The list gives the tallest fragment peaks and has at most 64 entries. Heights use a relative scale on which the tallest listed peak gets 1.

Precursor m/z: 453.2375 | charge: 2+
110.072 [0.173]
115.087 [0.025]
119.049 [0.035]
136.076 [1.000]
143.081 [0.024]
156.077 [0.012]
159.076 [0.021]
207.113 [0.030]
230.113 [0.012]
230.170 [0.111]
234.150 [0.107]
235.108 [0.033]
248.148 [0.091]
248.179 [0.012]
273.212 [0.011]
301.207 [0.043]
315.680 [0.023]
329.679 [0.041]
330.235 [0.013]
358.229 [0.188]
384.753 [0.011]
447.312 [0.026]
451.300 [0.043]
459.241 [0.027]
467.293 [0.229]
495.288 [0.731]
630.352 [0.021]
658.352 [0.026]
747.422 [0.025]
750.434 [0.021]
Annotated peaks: 110.07 imm H, 115.09 int. AA-CO, 136.08 imm Y, 143.08 int. AA, 159.08 y_2-H2O, 207.11 int. YA-CO, 230.11 y_3-H2O, 230.17 whole tag, 235.11 int. YA, 273.21 a_1, 301.21 b_1, 329.68 b_4^2, 330.24 a_2, 358.23 b_2, 467.29 a_3, 495.29 b_3, 630.35 a_4, 658.35 b_4
Candidate: (+229.16)-AGHYAAS
Confidence in the match: 0.70
Observed mass: 904.460 Da

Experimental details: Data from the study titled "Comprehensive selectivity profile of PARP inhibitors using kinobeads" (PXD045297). Sample from Homo sapiens. Conditions of this sample: material: lysate mix of HEK293, K-562, HepG2 cells and placenta; method: kinobeads pull-down, TMT labelled. Protease for the digest: trypsin.